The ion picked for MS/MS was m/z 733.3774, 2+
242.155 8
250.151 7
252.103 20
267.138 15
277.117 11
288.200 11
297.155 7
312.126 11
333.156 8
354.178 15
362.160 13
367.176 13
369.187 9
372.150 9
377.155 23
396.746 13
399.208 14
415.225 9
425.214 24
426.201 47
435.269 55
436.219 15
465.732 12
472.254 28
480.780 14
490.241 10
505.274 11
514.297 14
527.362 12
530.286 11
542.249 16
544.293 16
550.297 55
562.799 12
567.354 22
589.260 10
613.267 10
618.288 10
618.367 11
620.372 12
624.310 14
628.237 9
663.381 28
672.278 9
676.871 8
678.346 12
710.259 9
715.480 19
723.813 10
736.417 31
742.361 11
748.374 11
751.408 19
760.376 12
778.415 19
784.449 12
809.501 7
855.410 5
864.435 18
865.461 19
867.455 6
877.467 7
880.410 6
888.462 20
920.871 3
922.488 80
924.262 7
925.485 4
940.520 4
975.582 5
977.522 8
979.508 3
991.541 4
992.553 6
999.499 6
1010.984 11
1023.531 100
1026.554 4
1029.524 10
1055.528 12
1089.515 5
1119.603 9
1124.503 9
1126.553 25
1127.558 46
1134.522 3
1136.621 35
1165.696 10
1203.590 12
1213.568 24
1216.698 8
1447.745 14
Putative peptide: GGNTLTGMALN[+0.9840]FIR - very strong
Calculated monoisotopic mass: 1464.7395 Da
Precursor mass error: +0.5 ppm
Cleavages seen: 8 of 13
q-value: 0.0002
Protein's organism: Homo sapiens
Order not fixed by the main ion series: G1-T4, M8-A9, I13-R14
Peak labels:
- 288.20: y2
- 435.27: y3
- 550.30: y4
- 663.38: y5
- 865.46: y7
- 922.49: y8
- 1023.53: y9
- 1136.62: y10
- 1119.60: y10-NH3
- 312.13: b4-H2O
- 425.21: b5-H2O
- 426.20: b5-NH3

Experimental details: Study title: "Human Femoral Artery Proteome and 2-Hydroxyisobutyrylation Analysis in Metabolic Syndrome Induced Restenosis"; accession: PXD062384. Sample organism: Homo sapiens. Cleaved with trypsin. The instrument used was timsTOF Pro. Charge deconvolution was applied to those fragments whose charge was readable.